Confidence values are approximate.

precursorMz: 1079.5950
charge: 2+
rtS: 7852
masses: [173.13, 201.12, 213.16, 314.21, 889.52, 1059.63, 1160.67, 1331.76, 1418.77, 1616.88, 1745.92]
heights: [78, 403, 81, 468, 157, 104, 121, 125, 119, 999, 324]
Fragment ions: [(173.13, "a2"), (201.12, "b2"), (213.16, "int(VL)"), (314.21, "b3"), (889.52, "y9"), (1059.63, "y11"), (1160.67, "y12"), (1331.76, "y14"), (1418.77, "y15"), (1616.88, "y17"), (1745.92, "y18")]
Peptide call: TVLVEPTSGNTGIGLAFIAAAR, fairly high
Mods: none
Formula: C96H160N26O30
Monoisotopic mass: 2157.1794 Da
Precursor mass error: -1.8 ppm
Explained intensity: 100%
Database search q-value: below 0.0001
Measured neutral mass: 2157.175 Da

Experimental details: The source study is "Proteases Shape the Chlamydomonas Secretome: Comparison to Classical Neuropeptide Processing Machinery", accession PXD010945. The sample was prepared from Chlamydomonas reinhardtii. The sample: material: soluble secretome of mating gametes; extract: SDS-PAGE gel slice, tryptic digest. Digestion: trypsin. The instrument in this experiment was Orbitrap Fusion.